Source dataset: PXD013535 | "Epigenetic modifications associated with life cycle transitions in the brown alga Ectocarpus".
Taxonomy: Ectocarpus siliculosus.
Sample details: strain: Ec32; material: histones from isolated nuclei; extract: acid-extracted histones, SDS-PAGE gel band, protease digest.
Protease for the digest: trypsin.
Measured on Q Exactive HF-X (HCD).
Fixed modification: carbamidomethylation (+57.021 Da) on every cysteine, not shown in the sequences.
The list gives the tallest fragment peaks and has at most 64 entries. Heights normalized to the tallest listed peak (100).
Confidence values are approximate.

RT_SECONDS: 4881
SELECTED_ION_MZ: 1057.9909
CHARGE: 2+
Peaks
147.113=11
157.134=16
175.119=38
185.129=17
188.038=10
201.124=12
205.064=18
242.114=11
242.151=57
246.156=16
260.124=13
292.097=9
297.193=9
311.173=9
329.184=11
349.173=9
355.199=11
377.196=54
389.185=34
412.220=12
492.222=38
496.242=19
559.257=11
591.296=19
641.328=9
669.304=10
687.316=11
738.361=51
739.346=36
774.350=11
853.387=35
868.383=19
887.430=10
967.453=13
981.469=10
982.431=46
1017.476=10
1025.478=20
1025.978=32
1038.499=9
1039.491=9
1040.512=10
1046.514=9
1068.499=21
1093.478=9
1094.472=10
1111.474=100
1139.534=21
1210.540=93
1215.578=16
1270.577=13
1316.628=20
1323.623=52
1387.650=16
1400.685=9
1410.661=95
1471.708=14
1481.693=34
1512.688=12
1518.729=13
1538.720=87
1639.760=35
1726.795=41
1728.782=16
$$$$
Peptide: ALGM(+15.99)STGASLVEEDFVDMAR, 0.99
Mods: oxidation on M4; Formula: C88H143N23O33S2; Monoisotopic mass: 2113.9660 Da; Error: +0.6 ppm; Matched intensity: 69%; Bonds covered: 18 of 19; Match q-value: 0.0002; From protein: Phosphoglycerate kinase (Esi_0007_0171, D8LRT8); Location: 259-278; Taxon: Ectocarpus siliculosus; Measured neutral mass: 2113.967 Da; Order not fixed by the main ion series: A1-L2
Annotation: [(175.119, "y1"), (246.156, "y2"), (377.196, "y3"), (492.222, "y4"), (591.296, "y5"), (738.361, "y6"), (853.387, "y7"), (982.431, "y8"), (1111.474, "y9"), (1210.540, "y10"), (1323.623, "y11"), (1410.661, "y12"), (1481.693, "y13"), (1538.720, "y14"), (1639.760, "y15"), (1726.795, "y16"), (185.129, "b2"), (242.151, "b3"), (389.185, "b4"), (412.220, "b5-CH4SO"), (559.257, "b6-H2O"), (641.328, "b8-CH4SO"), (687.316, "b8-H2O"), (774.350, "b9-H2O"), (887.430, "b10-H2O"), (157.134, "a2"), (201.124, "internal-SL"), (205.064, "internal-GM(+15.99)"), (292.097, "internal-GM(+15.99)S"), (329.184, "internal-GASL")]